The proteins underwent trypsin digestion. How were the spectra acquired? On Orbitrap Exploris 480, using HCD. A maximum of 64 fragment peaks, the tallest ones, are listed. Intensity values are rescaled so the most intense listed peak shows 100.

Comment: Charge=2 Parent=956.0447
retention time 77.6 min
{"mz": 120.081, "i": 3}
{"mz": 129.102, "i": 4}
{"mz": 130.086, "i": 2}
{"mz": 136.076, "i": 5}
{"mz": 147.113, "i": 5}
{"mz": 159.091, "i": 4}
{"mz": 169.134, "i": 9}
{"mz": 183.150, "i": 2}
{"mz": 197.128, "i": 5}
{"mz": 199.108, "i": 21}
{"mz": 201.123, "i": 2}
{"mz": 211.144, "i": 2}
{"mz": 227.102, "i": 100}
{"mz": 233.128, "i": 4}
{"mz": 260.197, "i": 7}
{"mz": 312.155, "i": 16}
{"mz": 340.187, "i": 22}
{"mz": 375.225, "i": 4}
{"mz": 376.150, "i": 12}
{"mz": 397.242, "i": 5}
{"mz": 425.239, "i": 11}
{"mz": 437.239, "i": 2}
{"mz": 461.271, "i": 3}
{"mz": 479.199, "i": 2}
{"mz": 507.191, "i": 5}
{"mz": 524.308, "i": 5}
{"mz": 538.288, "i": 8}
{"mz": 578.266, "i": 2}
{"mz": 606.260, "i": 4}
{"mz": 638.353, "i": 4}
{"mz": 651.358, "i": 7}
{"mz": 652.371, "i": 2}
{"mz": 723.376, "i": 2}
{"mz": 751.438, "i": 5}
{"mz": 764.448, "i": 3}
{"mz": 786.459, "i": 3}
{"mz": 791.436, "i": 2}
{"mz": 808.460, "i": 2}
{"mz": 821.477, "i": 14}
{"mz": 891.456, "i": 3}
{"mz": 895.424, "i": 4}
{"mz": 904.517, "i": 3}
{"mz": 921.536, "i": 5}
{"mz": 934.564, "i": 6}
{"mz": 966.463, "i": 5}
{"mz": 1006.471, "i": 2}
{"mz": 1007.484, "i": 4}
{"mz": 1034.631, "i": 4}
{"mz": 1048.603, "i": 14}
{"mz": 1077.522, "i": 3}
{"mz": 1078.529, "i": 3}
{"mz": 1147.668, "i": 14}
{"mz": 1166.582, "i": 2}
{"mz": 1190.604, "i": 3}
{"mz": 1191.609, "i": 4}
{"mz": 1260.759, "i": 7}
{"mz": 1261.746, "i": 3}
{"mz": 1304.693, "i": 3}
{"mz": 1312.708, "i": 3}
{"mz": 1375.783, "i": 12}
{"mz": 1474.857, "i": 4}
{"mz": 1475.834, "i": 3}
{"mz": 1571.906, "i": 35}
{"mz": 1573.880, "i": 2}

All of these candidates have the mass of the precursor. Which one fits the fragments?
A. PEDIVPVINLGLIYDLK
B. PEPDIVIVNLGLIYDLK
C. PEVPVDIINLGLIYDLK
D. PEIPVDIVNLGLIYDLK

Choice D (PEIPVDIVNLGLIYDLK).

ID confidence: firm
Assignments:
- y1, 147.113
- y2, 260.197
- y3, 375.225
- y4, 538.288
- y6, 764.448
- y7, 821.477
- y8, 934.564
- y9, 1048.603
- y10, 1147.668
- y11, 1260.759
- y12, 1375.783
- y13, 1474.857
- y14, 1571.906
- y14++, 786.459
- b2, 227.102
- b3, 340.187
- b4, 437.239
- y1-H2O, 129.102
- y1-NH3, 130.086
- a2, 199.108
- int(PV-CO), 169.134
- int(IP-CO), 183.150
- int(PV), 197.128
- int(IP), 211.144
- int(PVD), 312.155
- int(IPVD), 425.239
- int(PVDIV), 524.308
- int(PVDIVN), 638.353
- Y immonium, 136.076